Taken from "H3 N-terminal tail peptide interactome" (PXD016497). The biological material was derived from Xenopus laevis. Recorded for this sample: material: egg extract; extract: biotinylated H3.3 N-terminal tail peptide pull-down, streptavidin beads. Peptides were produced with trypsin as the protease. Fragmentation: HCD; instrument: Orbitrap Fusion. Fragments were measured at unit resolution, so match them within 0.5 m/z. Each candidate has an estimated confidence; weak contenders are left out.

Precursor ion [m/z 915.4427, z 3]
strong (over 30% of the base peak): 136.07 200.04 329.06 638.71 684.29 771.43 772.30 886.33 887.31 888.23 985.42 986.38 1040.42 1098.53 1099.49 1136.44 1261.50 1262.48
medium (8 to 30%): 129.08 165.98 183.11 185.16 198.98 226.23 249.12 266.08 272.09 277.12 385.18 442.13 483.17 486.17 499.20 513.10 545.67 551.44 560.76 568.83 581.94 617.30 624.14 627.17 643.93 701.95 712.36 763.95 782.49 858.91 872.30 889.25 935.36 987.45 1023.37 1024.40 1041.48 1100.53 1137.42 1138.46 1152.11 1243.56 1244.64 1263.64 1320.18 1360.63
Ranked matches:
  AQEIAMQNHLPC[Trioxidation]VYLVDSGGANLPR, good, 90%
PTMs: trioxidation on C12 | Monoisotopic mass: 2743.3058 Da | Error: +0.2 ppm | Explained intensity: 55% | Bond coverage: 16 of 24 | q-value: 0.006 | Measured neutral mass: 2743.306 Da
Assignments: 136.07 -> imm(Y), 200.04 -> b2, 272.09 -> y2, 329.06 -> b3, 385.18 -> y3, 442.13 -> b4, 499.20 -> y4, 513.10 -> b5, 568.83 -> b10^2, 617.30 -> b11^2, 627.17 -> b6-17 or y6, 684.29 -> y7, 771.43 -> y8, 886.33 -> y9 or b8, 985.42 -> y10, 986.38 -> y10+i, 1023.37 -> b9, 1098.53 -> y11, 1099.49 -> y11+i, 1136.44 -> b10, 1137.42 -> b10+i, 1152.11 -> y21^2, 1243.56 -> y12-18, 1244.64 -> y12-18+i, 1261.50 -> y12, 1262.48 -> y12+i, 1360.63 -> y13